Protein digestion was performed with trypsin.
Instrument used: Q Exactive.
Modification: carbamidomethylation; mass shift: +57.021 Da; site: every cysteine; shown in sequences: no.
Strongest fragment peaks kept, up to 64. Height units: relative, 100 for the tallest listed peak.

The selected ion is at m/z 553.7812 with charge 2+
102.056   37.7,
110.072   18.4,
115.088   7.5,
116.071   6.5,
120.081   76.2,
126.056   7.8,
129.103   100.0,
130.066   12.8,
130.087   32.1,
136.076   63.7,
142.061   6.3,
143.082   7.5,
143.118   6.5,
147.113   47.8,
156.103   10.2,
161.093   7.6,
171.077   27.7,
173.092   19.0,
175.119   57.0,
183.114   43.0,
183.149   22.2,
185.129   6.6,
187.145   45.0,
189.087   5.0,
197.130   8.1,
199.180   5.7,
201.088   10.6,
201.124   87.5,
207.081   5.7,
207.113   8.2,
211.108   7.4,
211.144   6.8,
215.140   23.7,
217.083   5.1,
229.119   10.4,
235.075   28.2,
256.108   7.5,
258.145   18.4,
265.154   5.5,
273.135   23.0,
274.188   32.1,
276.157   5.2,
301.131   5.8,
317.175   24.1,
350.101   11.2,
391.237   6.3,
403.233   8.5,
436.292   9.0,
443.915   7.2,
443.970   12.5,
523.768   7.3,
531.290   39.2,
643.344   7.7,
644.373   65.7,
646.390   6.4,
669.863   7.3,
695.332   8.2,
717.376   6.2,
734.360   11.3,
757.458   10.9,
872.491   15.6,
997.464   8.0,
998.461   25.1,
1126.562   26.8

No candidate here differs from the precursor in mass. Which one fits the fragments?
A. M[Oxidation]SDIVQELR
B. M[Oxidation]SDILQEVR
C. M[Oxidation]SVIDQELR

Pick B, M[Oxidation]SDILQEVR. The b and y ions that match come to 6 for A, 9 for B and 3 for C.

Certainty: near certain
Explained peaks: 102.056 [immonium E] | 171.077 [b(2)-CH4SO] | 175.119 [y(1)] | 207.081 [a(2)] | 235.075 [b(2)] | 274.188 [y(2)] | 350.101 [b(3)] | 403.233 [y(3)] | 531.290 [y(4)] | 644.373 [y(5)] | 757.458 [y(6)] | 872.491 [y(7)]